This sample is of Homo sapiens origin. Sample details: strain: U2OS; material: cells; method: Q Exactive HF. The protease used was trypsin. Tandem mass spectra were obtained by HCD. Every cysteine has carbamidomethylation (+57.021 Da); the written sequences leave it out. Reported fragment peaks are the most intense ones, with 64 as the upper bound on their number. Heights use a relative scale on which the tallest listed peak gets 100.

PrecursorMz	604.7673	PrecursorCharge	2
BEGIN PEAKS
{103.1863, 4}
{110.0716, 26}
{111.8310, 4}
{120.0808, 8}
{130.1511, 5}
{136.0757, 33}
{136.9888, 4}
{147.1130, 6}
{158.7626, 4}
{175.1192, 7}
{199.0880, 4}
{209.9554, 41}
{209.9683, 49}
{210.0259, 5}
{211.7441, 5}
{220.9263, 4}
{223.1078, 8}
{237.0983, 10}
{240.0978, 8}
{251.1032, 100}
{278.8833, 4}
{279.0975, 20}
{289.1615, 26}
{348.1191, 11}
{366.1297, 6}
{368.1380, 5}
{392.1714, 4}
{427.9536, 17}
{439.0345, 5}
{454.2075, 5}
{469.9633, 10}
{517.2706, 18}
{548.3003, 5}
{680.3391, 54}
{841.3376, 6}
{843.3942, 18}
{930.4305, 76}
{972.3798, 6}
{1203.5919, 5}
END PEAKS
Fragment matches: 136.0757 imm Y; 175.1192 y1+; 251.1032 a2+; 279.0975 b2+; 289.1615 y2+; 348.1191 b3-H2O+; 366.1297 b3+; 517.2706 y4+; 680.3391 y5+; 843.3942 y6+; 930.4305 y7+
Proposed peptides:
1) DYSYYLDNR 99%
Share of listed intensity explained: 58%
Protein match: DNA polymerase iota (POLI, Q9UNA4)
Residues: 620-628
Taxon: Homo sapiens
Neutral mass: 1207.520 Da
Order taken from the database: D1-Y2, L6-D7